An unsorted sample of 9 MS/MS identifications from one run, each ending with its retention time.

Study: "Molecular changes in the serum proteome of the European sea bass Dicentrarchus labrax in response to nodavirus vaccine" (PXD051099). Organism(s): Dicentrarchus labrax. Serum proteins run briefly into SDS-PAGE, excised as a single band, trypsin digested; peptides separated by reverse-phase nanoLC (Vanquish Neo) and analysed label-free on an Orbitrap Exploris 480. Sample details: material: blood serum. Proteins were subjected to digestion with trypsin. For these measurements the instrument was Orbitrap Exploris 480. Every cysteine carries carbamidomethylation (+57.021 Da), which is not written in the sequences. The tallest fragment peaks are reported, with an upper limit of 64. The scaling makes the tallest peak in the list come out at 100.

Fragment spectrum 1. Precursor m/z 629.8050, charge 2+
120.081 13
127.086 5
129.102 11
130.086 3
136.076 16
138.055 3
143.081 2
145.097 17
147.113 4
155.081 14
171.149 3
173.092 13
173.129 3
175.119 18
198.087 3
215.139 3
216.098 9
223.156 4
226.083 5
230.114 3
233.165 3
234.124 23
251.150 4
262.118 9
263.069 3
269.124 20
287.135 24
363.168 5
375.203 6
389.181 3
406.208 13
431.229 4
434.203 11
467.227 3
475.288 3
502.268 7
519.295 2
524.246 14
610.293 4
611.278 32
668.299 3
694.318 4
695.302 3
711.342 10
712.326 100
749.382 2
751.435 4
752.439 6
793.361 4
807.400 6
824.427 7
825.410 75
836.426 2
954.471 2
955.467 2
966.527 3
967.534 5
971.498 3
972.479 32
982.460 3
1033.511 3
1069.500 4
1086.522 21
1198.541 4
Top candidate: ATNFLTSGYQ(deam)R
Certainty: 98%
Labelled peaks: imm F at 120.08 | imm Y at 136.08 | a2+ at 145.10 | b2-H2O+ at 155.08 | b2+ at 173.09 | y1+ at 175.12 | internal TN-H2O at 198.09 | internal LT at 215.14 | internal TN at 216.10 | internal NF-CO at 234.12 | internal NF at 262.12 | b3-H2O+ at 269.12 | b3+ at 287.14 | internal TNF at 363.17 | internal NFL at 375.20 | a4+ at 406.21 | b4+ at 434.20 | y3+ at 467.23 | y4+ at 524.25 | y5+ at 611.28 | y6-H2O+ at 694.32 | y6-NH3+ at 695.30 | y6+ at 712.33 | y7-H2O+ at 807.40 | y7+ at 825.41 | y8-H2O+ at 954.47 | y8-H2O+ isotope at 955.47 | y8+ at 972.48 | y9-NH3+ at 1069.50 | y9+ at 1086.52
RT (min): 46.2

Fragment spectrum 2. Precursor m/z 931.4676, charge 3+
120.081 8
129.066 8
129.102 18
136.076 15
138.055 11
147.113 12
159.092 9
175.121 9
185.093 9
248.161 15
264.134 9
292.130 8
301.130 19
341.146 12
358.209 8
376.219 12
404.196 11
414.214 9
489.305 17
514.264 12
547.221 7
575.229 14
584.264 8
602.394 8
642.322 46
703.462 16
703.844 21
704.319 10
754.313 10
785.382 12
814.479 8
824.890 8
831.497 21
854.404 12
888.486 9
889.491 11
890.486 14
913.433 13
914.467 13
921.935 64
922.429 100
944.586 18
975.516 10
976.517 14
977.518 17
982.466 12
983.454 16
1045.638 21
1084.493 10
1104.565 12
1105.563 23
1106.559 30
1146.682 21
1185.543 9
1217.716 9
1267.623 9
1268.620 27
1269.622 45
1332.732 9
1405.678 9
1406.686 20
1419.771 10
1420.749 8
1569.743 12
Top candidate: ERVEQPDQ(deam)TTSTSDATTLQTLLQTK
Certainty: 90%
Labelled peaks: y1-H2O+ at 129.10 | y1+ at 147.11 | y2+ at 248.16 | internal QPD at 341.15 | y3-H2O+ at 358.21 | y3+ at 376.22 | y4+ at 489.31 | b4+ at 514.26 | b10-H2O++ at 584.26 | y5+ at 602.39 | b5+ at 642.32 | y7-NH3+ at 814.48 | y7+ at 831.50 | b7+ at 854.40 | y8+ at 944.59 | b8+ at 983.45 | y9+ at 1045.64 | b9+ at 1084.49 | y10+ at 1146.68 | b10+ at 1185.54 | y11+ at 1217.72 | y12+ at 1332.73 | y13+ at 1419.77
RT (min): 67.8

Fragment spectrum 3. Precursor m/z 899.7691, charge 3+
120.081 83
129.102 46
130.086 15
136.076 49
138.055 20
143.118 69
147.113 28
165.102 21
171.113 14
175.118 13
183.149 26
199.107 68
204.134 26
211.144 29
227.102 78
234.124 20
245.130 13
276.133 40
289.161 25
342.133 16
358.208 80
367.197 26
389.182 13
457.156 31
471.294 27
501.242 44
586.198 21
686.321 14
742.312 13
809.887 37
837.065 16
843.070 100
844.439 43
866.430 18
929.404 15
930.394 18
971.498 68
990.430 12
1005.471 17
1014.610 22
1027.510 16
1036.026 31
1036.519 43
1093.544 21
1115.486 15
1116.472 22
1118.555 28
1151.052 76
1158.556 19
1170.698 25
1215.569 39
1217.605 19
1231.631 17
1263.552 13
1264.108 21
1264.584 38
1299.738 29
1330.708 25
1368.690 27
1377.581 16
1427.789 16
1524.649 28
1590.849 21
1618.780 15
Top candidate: GLPEN(deam)DEPILPDRFLTFSCQYGK
Certainty: 98%
Labelled peaks: imm F at 120.08 | y1-H2O+ at 129.10 | y1-NH3+ at 130.09 | imm Y at 136.08 | a2+ at 143.12 | y1+ at 147.11 | b2+ at 171.11 | y2+ at 204.13 | y3+ at 367.20 | internal PEN(deam)D at 457.16 | internal PEN(deam)DE at 586.20 | y6+ at 742.31 | y13++ at 809.89 | y21+++ at 843.07 | y14++ at 866.43 | y16++ at 971.50 | y8+ at 990.43 | y17-NH3++ at 1027.51 | y17++ at 1036.03 | y17++ isotope at 1036.52 | y18++ at 1093.54 | y19++ at 1151.05 | b11-H2O+ at 1158.56 | y20++ at 1215.57 | y13+ at 1618.78
RT (min): 89.4

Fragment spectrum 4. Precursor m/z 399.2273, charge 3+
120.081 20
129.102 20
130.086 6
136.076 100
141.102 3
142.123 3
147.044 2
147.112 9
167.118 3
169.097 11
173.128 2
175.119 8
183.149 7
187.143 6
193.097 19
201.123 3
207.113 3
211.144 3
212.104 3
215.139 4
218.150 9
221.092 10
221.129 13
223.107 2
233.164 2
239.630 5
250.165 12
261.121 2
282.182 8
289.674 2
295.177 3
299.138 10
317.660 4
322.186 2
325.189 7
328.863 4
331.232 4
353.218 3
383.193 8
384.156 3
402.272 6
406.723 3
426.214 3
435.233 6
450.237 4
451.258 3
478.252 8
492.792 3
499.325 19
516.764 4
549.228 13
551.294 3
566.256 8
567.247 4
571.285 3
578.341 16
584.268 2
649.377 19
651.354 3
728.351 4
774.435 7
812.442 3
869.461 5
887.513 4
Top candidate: EDKPNIPAIAK
Certainty: 99%
Labelled peaks: y1-H2O+ at 129.10 | y1-NH3+ at 130.09 | y1+ at 147.11 | y2-NH3+ at 201.12 | y2+ at 218.15 | y5++ at 250.17 | y3+ at 331.23 | y4+ at 402.27 | y5+ at 499.33 | b10-NH3++ at 516.76 | b5-H2O+ at 566.26 | b5-NH3+ at 567.25 | b5+ at 584.27
RT (min): 31.9

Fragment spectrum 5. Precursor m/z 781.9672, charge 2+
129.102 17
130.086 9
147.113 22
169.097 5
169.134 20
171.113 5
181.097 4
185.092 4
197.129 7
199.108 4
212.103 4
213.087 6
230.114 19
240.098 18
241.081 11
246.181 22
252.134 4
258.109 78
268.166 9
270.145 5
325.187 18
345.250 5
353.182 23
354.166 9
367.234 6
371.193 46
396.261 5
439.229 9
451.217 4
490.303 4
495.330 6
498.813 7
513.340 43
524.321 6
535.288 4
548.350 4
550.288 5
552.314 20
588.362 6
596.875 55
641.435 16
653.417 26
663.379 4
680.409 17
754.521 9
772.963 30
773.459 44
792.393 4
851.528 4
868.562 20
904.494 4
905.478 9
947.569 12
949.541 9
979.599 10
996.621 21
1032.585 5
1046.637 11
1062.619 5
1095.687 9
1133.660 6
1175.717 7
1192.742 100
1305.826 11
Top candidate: QELPVQNLKPAVVK
Certainty: 99%
Labelled peaks: y1-H2O+ at 129.10 | y1-NH3+ at 130.09 | y1+ at 147.11 | internal PA at 169.10 | internal PV-CO at 169.13 | internal AV at 171.11 | internal PV at 197.13 | a2+ at 230.11 | b2-H2O+ at 240.10 | b2-NH3+ at 241.08 | y2+ at 246.18 | b2+ at 258.11 | internal PAV at 268.17 | internal PVQ at 325.19 | y3+ at 345.25 | b3-H2O+ at 353.18 | b3-NH3+ at 354.17 | internal PAVV at 367.23 | b3+ at 371.19 | internal KPAV at 396.26 | internal PVQN at 439.23 | b4-NH3+ at 451.22 | y9-NH3++ at 490.30 | y9++ at 498.81 | y5+ at 513.34 | y10++ at 548.35 | b5-NH3+ at 550.29 | internal PVQNL at 552.31 | y11-NH3++ at 588.36 | y11++ at 596.88 | y6+ at 641.44 | y12++ at 653.42 | internal PVQNLK at 680.41 | y7+ at 754.52 | precursor-H2O++ at 772.96 | precursor-NH3++ at 773.46 | b7-NH3+ at 792.39 | y8-NH3+ at 851.53 | y8+ at 868.56 | b8-H2O+ at 904.49 | b8-NH3+ at 905.48 | y9-NH3+ at 979.60 | y9+ at 996.62 | b9-H2O+ at 1032.59 | y10+ at 1095.69 | y11-NH3+ at 1175.72 | y11+ at 1192.74 | y12+ at 1305.83
RT (min): 84.5

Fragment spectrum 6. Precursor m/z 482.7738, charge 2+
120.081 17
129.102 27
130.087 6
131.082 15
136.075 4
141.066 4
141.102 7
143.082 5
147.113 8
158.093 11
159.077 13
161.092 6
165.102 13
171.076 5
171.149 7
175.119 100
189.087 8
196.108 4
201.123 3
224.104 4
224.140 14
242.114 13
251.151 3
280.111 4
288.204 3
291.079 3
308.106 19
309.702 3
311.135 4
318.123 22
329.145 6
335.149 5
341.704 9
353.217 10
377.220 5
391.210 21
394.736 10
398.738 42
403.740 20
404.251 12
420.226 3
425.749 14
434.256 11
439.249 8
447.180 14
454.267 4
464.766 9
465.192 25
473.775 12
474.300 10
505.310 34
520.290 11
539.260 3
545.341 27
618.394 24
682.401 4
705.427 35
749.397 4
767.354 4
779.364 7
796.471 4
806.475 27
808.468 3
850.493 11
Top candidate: GTTSLTTKR
Certainty: 99%
Labelled peaks: a2+ at 131.08 | b2-H2O+ at 141.07 | y1-NH3+ at 158.09 | b2+ at 159.08 | internal TS-CO at 161.09 | internal TS-H2O at 171.08 | y1+ at 175.12 | internal TS at 189.09 | internal SL at 201.12 | b3-H2O+ at 242.11 | y5++ at 309.70 | b4-H2O+ at 329.15 | y6++ at 353.22 | y7-H2O++ at 394.74 | y7++ at 403.74 | y8++ at 454.27 | precursor-H2O++ at 473.78 | y4+ at 505.31 | y5+ at 618.39 | y6+ at 705.43 | y7+ at 806.48
RT (min): 21.6

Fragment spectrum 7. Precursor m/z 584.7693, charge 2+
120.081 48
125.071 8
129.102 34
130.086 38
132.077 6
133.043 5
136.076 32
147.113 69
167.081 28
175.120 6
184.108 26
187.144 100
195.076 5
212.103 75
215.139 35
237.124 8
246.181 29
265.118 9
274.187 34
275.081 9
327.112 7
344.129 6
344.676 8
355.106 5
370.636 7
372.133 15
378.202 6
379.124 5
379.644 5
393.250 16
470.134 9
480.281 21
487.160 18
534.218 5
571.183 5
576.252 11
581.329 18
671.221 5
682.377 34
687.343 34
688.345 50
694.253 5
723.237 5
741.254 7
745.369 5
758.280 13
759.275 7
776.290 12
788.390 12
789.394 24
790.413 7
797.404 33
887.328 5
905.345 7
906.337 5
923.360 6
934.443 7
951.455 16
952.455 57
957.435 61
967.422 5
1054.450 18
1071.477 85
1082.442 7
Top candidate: PNCDTTSFVK
Certainty: 99%
Labelled peaks: imm F at 120.08 | y1-H2O+ at 129.10 | y1-NH3+ at 130.09 | imm C(cam) at 133.04 | y1+ at 147.11 | a2+ at 184.11 | b2-NH3+ at 195.08 | b2+ at 212.10 | y2+ at 246.18 | internal NC at 275.08 | b3-NH3+ at 355.11 | b3+ at 372.13 | y3+ at 393.25 | b4-NH3+ at 470.13 | y4+ at 480.28 | b4+ at 487.16 | b5-NH3+ at 571.18 | precursor-NH3++ at 576.25 | y5+ at 581.33 | y6+ at 682.38 | b7-H2O+ at 758.28 | b7+ at 776.29 | y7+ at 797.40 | b8-H2O+ at 905.35 | b8-NH3+ at 906.34 | b8+ at 923.36 | y8+ at 957.44 | y9-NH3+ at 1054.45 | y9+ at 1071.48
RT (min): 31.4

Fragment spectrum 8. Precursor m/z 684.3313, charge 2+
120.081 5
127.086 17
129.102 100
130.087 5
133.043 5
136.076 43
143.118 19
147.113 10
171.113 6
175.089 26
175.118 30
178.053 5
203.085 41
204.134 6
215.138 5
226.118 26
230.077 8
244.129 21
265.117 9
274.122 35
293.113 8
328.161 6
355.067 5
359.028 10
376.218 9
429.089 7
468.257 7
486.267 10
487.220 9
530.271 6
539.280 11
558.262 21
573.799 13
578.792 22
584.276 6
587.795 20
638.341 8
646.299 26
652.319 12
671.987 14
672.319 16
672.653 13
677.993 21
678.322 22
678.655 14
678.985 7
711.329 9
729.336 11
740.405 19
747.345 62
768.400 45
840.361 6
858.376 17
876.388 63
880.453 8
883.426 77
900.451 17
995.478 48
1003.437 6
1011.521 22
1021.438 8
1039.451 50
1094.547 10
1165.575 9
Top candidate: AMAVDGGQVYTAGK
Certainty: 99%
Labelled peaks: y1-H2O+ at 129.10 | y1-NH3+ at 130.09 | imm Y at 136.08 | y1+ at 147.11 | a2+ at 175.09 | b2+ at 203.09 | y2+ at 204.13 | internal DGG at 230.08 | b3+ at 274.12 | y4+ at 376.22 | y5+ at 539.28 | y9+ at 880.45 | y10+ at 995.48 | y11+ at 1094.55 | y12+ at 1165.58
RT (min): 36.1

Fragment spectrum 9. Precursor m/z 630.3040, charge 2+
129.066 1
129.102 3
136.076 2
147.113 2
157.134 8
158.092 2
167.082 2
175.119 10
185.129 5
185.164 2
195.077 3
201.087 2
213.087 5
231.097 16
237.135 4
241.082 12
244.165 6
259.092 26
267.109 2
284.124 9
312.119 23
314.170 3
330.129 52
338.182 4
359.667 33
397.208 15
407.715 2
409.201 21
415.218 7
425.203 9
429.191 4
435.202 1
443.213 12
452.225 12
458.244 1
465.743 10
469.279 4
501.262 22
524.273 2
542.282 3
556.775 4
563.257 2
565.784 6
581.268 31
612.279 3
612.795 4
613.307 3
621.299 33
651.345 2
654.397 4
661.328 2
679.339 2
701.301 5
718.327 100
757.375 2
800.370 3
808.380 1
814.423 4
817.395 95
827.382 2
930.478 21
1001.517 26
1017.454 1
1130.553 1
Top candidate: EEAIVHENYR
Certainty: 99%
Labelled peaks: imm Y at 136.08 | internal AI-CO at 157.13 | y1-NH3+ at 158.09 | y1+ at 175.12 | internal AI at 185.13 | internal EA at 201.09 | a2+ at 231.10 | internal VH at 237.14 | b2-H2O+ at 241.08 | b2+ at 259.09 | internal HE at 267.11 | b3-H2O+ at 312.12 | internal EAI at 314.17 | b3+ at 330.13 | y2+ at 338.18 | y5++ at 359.67 | y6++ at 409.20 | a4+ at 415.22 | b4-H2O+ at 425.20 | y3-NH3+ at 435.20 | b4+ at 443.21 | y3+ at 452.23 | y7++ at 465.74 | y8++ at 501.26 | b5-H2O+ at 524.27 | b5+ at 542.28 | y9-H2O++ at 556.78 | y4-H2O+ at 563.26 | y9++ at 565.78 | y4+ at 581.27 | precursor-H2O++ at 621.30 | a6+ at 651.35 | b6-H2O+ at 661.33 | b6+ at 679.34 | y5-NH3+ at 701.30 | y5+ at 718.33 | y6-NH3+ at 800.37 | b7+ at 808.38 | y6+ at 817.40 | y7+ at 930.48 | y8+ at 1001.52 | y9+ at 1130.55
RT (min): 26.5